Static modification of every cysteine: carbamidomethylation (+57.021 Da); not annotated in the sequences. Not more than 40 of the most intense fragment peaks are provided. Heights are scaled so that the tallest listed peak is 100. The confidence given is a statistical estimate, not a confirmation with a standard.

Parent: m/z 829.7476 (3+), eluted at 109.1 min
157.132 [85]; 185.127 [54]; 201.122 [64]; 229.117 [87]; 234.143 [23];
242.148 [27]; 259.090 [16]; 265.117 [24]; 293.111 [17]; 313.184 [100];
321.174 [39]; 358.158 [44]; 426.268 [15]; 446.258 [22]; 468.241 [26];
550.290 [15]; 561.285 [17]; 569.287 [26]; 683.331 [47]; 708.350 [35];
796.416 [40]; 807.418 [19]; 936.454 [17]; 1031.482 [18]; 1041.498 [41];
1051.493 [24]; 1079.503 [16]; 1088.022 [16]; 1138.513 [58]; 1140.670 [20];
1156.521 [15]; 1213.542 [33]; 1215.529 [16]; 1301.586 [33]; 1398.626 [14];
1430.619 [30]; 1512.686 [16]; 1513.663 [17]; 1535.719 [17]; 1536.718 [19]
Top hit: ALQLAVEHLNGQGDGGMLNTFSSK (high)
Molecular formula: C106H171N31O36S | Calculated monoisotopic mass: 2486.2224 Da | Mass error: -0.6 ppm | Bonds covered: 13 of 23
Annotated peaks: a2 at 157.132, b2 at 185.127, int. VE-CO at 201.122, int. VE at 229.117, y2 at 234.143, int. LQ at 242.148, b3 at 313.184, y3 at 321.174, b4 at 426.268, y4 at 468.241, y5 at 569.287, y6 at 683.331, y7 at 796.416, y20(2+) at 1031.482, y10 at 1041.498, y21-NH3(2+) at 1079.503, y21(2+) at 1088.022, y11-H2O at 1138.513, y11 at 1156.521, y12 at 1213.542, y14 at 1398.626

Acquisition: Enzymatic digestion was performed using trypsin. Mass spectrometer: Q Exactive.